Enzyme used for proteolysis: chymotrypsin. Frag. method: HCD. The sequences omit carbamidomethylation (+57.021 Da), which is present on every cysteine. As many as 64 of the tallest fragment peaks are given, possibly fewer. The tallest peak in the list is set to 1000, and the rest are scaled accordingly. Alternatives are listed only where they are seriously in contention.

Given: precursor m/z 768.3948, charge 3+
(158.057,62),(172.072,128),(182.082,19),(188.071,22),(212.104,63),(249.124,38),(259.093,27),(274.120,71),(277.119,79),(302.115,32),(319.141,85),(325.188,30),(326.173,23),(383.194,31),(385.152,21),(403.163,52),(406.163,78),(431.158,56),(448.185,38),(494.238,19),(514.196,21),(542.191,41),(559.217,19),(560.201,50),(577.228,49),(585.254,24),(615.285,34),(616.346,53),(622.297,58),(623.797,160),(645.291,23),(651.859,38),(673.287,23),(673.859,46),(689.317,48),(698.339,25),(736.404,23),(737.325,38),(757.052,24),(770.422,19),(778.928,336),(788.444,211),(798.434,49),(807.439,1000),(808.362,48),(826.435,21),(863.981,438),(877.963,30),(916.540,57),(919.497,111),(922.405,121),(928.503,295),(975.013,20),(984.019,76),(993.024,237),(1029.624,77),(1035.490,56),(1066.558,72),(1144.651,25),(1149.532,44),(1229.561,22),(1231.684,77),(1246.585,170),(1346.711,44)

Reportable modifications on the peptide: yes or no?
No reportable modification.

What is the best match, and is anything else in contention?
GNFEEIGPLDSDLKPRKTTW
How sure: 99%
Alternative assignments: none

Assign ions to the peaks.
b2 172.072 | int. FE-CO 249.124 | int. EE 259.093 | int. FE 277.119 | b3-NH3 302.115 | b3 319.141 | int. PLD 326.173 | int. GPLD 383.194 | int. FEE 406.163 | b4-NH3 431.158 | b4 448.185 | b5-H2O 559.217 | b5-NH3 560.201 | b5 577.228 | y10^2+ 616.346 | b6-NH3 673.287 | y11^2+ 673.859 | y13^2+ 778.928 | y6 788.444 | y14-H2O^2+ 798.434 | y14^2+ 807.439 | y15^2+ 863.981 | y7 916.540 | y16-H2O^2+ 919.497 | y16^2+ 928.503 | y17-H2O^2+ 984.019 | y17^2+ 993.024 | y8 1029.624 | y18^2+ 1066.558 | y9 1144.651 | y10 1231.684 | y11 1346.711

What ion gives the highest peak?
m/z 807.439 is assigned as y14^2+, that is, the last 14 residues (GPLDSDLKPRKTTW), charge 2+.

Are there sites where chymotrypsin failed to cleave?
The missed-cleavage count is 3, with no cut after F3, L9 and L13.

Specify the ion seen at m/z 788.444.
The m/z 788.444 peak is y6, meaning the last 6 residues (PRKTTW), charge 1+.